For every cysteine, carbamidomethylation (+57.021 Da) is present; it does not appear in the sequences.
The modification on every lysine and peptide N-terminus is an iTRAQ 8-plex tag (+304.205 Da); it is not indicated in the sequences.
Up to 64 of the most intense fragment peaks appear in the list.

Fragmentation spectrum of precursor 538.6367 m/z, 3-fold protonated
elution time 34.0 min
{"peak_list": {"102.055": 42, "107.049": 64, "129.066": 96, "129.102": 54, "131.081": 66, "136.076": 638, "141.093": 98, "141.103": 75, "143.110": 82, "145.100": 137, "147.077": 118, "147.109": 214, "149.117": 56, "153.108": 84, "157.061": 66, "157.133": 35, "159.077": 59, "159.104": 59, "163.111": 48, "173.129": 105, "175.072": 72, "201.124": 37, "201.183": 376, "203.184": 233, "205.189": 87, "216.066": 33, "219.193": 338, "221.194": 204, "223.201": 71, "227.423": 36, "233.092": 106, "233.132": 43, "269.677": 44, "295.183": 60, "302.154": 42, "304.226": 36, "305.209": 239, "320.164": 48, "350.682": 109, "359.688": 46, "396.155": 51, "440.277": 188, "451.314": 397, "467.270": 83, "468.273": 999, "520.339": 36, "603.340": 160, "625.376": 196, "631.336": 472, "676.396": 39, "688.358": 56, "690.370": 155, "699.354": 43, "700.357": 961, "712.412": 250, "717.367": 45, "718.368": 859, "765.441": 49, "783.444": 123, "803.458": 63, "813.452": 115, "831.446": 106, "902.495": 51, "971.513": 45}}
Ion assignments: 451.314 y1; 269.677 y2^2; 625.376 y3; 712.412 y4; 783.444 y5; 468.273 b1; 631.336 b2; 718.368 b3; 831.446 b4; 902.495 b5; 520.339 y2-H2O; 765.441 y5-H2O; 700.357 b3-H2O; 813.452 b4-H2O; 971.513 b6-H2O; 440.277 a1; 603.340 a2; 690.370 a3; 803.458 a4; 131.081 internal AS-CO; 147.077 internal SS-CO; 157.061 internal SS-H2O; 159.077 internal AS; 175.072 internal SS; 136.076 imm(Y); 305.209 cleaved tag
First choice: YYSIASSSK
Match confidence: 99%
Could also be: -
Chemical formula: C59[13C]14H116N16[15N]2O22
Monoisotopic mass: 1612.8922 Da
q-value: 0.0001
Measured neutral mass: 1612.888 Da
Order not fixed by the main ion series: none

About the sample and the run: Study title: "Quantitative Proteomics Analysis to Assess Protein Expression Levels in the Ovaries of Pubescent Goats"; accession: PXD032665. Taxonomy: Capra hircus. Sample details: strain: Anhui white goat; material: ovary; itraq mix: prepubertal and pubertal ovaries. Peptides were generated by digestion with trypsin. MS/MS acquired on Q Exactive HF.